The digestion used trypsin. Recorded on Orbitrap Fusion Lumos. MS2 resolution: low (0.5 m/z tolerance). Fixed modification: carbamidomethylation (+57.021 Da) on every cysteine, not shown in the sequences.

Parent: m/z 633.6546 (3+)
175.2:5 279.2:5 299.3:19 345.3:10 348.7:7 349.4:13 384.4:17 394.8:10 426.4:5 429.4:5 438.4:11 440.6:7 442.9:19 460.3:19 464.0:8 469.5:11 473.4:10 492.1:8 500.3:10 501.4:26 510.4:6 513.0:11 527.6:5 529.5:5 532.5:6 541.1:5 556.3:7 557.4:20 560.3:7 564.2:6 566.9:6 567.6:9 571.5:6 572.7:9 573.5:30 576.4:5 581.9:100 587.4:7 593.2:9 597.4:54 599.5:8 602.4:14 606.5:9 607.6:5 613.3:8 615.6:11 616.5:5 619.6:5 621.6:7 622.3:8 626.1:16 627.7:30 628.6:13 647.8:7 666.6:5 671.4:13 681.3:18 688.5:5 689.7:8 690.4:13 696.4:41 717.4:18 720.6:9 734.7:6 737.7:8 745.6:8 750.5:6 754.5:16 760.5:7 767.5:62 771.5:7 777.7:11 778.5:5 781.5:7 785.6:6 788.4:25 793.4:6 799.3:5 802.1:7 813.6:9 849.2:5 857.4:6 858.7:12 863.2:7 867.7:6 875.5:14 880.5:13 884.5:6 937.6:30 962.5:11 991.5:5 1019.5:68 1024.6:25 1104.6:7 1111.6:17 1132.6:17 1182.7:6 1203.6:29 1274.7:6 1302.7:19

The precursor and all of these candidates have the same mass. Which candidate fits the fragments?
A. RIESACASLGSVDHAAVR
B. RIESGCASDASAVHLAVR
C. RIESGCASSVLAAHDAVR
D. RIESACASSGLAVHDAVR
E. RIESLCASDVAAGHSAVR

Option D, RIESACASSGLAVHDAVR. Matched b and y ions: 24 for A, 8 for B, 13 for C, 39 for D and 13 for E.

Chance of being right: 99%
Assigned peaks: y1 at 175.2; b5^2 at 279.2; y5^2 at 299.3; y3 at 345.3; y6^2 at 348.7; y7^2 at 384.4; b7^2 at 394.8; b8^2 at 438.4; y4 at 460.3; y9^2 at 469.5; b10^2 at 510.4; y10^2 at 513.0; y11^2 at 556.3; b5 at 557.4; b11^2 at 566.9; y17^3 at 581.9; y5 at 597.4; b12^2 at 602.4; p-H2O^3 at 627.7; y6 at 696.4; b6 at 717.4; b14^2 at 720.6; a7 at 760.5; y7 at 767.5; b7-NH3 at 771.5; b7 at 788.4; b16^2 at 813.6; b8-H2O at 857.4; b8 at 875.5; y8 at 880.5; y9 at 937.6; b9 at 962.5; b10 at 1019.5; y10 at 1024.6; y11 at 1111.6; b11 at 1132.6; y12 at 1182.7; b12 at 1203.6; b13 at 1302.7